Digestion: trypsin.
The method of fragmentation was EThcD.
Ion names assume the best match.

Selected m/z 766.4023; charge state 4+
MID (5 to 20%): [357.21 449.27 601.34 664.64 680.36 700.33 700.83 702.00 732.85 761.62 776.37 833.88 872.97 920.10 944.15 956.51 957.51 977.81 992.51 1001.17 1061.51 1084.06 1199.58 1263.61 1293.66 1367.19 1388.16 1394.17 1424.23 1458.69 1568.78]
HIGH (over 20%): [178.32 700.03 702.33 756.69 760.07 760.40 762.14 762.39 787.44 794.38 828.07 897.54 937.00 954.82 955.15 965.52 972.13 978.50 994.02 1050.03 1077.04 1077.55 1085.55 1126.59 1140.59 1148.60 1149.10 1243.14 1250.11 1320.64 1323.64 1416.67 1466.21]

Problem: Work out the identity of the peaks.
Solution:
- y8, 965.52
- z9, 1077.55
- z19++, 1050.03
- z26+++, 954.82
- z27+++, 992.51
- b20+++, 700.03
- c11++, 601.34
- c15++, 787.44
- c17++, 872.97
- c18++, 937.00
- c19++, 994.02
- c23++, 1243.14
- c24++, 1293.66
- c25++, 1367.19
- c27+++, 978.50
- precursor-NH3++++, 762.14
- precursor-NH3++++ isotope, 762.39
- z26+++ isotope, 955.15

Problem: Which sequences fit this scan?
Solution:
1) ALEVHEGLVHVGTTLNGQNQPIC[Carbamidomethyl]TFLSK, near certain